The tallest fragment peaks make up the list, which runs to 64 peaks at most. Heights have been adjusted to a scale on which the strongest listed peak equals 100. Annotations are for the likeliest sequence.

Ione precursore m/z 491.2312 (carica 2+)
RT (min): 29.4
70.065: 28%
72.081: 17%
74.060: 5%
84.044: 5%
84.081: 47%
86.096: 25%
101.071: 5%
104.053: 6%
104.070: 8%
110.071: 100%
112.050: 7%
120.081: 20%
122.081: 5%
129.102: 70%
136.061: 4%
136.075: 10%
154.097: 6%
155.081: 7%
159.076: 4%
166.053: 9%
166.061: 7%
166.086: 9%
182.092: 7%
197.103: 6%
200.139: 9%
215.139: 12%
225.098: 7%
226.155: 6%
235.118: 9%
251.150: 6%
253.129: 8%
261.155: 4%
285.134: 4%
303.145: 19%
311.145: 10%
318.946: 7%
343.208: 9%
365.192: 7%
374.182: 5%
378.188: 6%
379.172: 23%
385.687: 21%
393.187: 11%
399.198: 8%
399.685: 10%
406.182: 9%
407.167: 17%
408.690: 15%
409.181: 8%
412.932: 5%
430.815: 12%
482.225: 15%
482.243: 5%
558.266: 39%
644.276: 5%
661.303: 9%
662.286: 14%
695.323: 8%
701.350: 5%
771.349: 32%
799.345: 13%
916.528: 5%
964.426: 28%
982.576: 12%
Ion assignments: 166.086 is y1; 303.145 is y2; 374.182 is y3; 558.266 is y5; 695.323 is y6; 408.690 is b8²⁺; 285.134 is y2-H2O; 182.092 is b2-H2O; 406.182 is b4-H2O; 407.167 is b4-NH3; 661.303 is b7-H2O; 662.286 is b7-NH3; 799.345 is b8-NH3; 399.685 is b8-H2O²⁺; 101.071 is a1; 482.225 is p-H2O²⁺; 393.187 is internal ASHP; 409.181 is internal SHPS; 70.065 is P immonium; 84.044 is Q-NH3 immonium; 110.071 is H immonium; 120.081 is F immonium
Best match: QASHPSAHF (prob. 0.99)
Formula: C43H60N14O13 | Theoretical neutral mass: 980.4464 Da | Explained intensity: 43% | Backbone bonds with an ion: 5 of 8 | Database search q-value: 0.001 | Taxon: Homo sapiens

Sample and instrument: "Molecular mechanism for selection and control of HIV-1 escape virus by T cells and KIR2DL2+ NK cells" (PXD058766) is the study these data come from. Species in the dataset: Homo sapiens and Human immunodeficiency virus 1. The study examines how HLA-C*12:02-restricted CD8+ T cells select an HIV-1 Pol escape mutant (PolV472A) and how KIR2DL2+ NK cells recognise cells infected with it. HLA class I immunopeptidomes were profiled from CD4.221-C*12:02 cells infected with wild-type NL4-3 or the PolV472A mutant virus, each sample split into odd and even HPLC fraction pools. The sample: strain: CD4.221-C*12:02; material: B lymphoblastoid cells; treatment: HIV-1 NL4-3 infection; genotype: virus wild type; time: 3 days post infection; extract: HLA class I peptides (W6/32 immunoprecipitation); fraction: odd fraction pool. Protease: none. Tandem mass spectra were obtained on Q Exactive HF.